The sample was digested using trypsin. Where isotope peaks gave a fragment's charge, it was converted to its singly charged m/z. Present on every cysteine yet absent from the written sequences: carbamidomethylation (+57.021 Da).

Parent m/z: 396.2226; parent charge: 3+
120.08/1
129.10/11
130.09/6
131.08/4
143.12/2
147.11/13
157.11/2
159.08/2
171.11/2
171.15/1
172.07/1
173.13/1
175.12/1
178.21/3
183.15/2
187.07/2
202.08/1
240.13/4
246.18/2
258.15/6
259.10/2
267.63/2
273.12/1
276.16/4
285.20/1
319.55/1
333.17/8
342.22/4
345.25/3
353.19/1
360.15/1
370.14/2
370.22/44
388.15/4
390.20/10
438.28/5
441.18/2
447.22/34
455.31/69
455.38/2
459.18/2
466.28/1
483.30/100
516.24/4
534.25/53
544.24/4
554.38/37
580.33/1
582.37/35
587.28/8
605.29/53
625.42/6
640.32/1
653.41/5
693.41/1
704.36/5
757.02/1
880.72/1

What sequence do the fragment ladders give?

Precursor m/z = 396.2226, charge = 3+, neutral mass = 1185.646 Da.

y series, C-terminal end first, starting from the mass of water plus a proton (19.018):
y1 147.11: +128.09 = K
y2 276.16: +129.05 = E
y3 333.17: +57.01 = G
y4 390.20: +57.03 = G
y5 447.22: +57.02 = G
y6 534.25: +87.03 = S
y7 605.29: +71.04 = A
y8 704.36: +99.07 = V
Mass difference, last y ion to MH+: 482.29 = a gap of unknown composition

b-ion series, N-terminus onward, starting at 1.007 (a proton):
b(n) 370.22: +369.21 = a gap of unknown composition
b(n) 483.30: +113.08 = L/I
b(n) 582.37: +99.07 = V
b(n) 653.41: +71.04 = A

These singly charged ions give only part of the sequence: (369.21 Da)LVASGGGEK. Mass does not tell L from I, so L stands for either.

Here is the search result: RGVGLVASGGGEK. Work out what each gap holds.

369.21 Da is RGVG, whose residues add up to 369.212.
The peptide's calculated mass is 1185.647 Da.

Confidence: 0.99
Peaks accounted for: b5 483.30, a5 455.31, y6 534.25, y7 605.29, b4 370.22, a6 554.38, b6 582.37, y5 447.22, y1 147.11, y1-H2O 129.10, y4 390.20, y3 333.17, y7-H2O 587.28, y2-H2O 258.15, y1-NH3 130.09, a7 625.42, b7 653.41, y8 704.36, a4 342.22, y6-H2O 516.24, y2 276.16, internal AS-CO 131.08, internal AS 159.08, y6^2+ 267.63, internal GL-CO 143.12, internal GE 187.07, internal SGGG 259.10, internal GL 171.11, b5-NH3 466.28, internal ASGG 273.12, internal SGG 202.08, b4-NH3 353.19, internal GGG 172.07, a3 285.20